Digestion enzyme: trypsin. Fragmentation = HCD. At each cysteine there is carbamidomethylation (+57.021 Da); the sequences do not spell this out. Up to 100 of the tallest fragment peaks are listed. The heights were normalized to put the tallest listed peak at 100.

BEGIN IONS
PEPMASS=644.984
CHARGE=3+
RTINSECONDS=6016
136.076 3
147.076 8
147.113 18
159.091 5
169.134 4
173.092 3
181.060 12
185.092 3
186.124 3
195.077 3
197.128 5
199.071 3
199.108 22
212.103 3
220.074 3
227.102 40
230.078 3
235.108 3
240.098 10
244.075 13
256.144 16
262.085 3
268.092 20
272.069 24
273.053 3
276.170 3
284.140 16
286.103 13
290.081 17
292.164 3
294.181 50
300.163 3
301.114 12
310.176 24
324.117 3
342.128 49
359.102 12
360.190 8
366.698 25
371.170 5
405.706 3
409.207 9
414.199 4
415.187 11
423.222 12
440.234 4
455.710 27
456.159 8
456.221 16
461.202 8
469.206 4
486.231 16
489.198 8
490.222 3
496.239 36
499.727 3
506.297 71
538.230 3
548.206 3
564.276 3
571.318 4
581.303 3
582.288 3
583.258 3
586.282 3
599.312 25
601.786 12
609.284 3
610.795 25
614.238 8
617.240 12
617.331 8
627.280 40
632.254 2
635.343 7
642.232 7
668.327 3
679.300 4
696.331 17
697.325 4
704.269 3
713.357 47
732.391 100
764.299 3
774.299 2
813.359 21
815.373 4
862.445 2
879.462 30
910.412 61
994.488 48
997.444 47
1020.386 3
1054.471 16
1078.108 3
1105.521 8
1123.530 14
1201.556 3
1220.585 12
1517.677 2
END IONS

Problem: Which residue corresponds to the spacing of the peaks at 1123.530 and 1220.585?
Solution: gap=97.055; residue=proline (P); residue mass=97.053

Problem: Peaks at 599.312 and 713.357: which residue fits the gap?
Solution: The two peaks differ by 114.045; this matches asparagine (N), residue mass 114.043.

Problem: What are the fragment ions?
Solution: {"147.113": "y1", "310.176": "y2", "506.297": "y4", "635.343": "y5", "732.391": "y6", "366.698": "y6++", "879.462": "y7", "440.234": "y7++", "994.488": "y8", "1123.530": "y9", "1220.585": "y10", "610.795": "y10++", "186.124": "b2", "300.163": "b3", "486.231": "b5", "599.312": "b6", "713.357": "b7", "405.706": "b8++", "1054.471": "b10", "1201.556": "b11", "292.164": "y2-H2O", "147.076": "y2-NH3++", "617.331": "y5-H2O", "1105.521": "y9-H2O", "601.786": "y10-H2O++", "469.206": "b5-NH3", "235.108": "b5-NH3++", "581.303": "b6-H2O", "582.288": "b6-NH3", "696.331": "b7-NH3", "571.318": "a6", "169.134": "PV-CO internal", "197.128": "PV internal", "199.108": "PE-CO internal", "212.103": "NP internal", "227.102": "PE internal", "230.078": "ND internal", "301.114": "NDA internal", "324.117": "PED-H2O internal", "342.128": "PED internal", "360.190": "PVY internal", "414.199": "NDAI internal", "423.222": "PEPV internal", "489.198": "PEDF internal", "586.282": "PEPVY internal", "136.076": "imm Y"}

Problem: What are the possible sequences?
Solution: GKNDAINPEDFPEPVYK [firm, 99%]

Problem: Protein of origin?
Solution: 1-phosphatidylinositol 4,5-bisphosphate phosphodiesterase beta-2 (PLCB2, Q00722), residues 193 to 209.

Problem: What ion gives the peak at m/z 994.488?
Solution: It is y8 at m/z 994.488: the last 8 residues (DFPEPVYK), charge 1+.

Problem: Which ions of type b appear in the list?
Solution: b2, b3, b5, b6, b7, b8, b10 and b11.

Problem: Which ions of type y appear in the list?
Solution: y1, y2, y4, y5, y6, y7, y8, y9 and y10.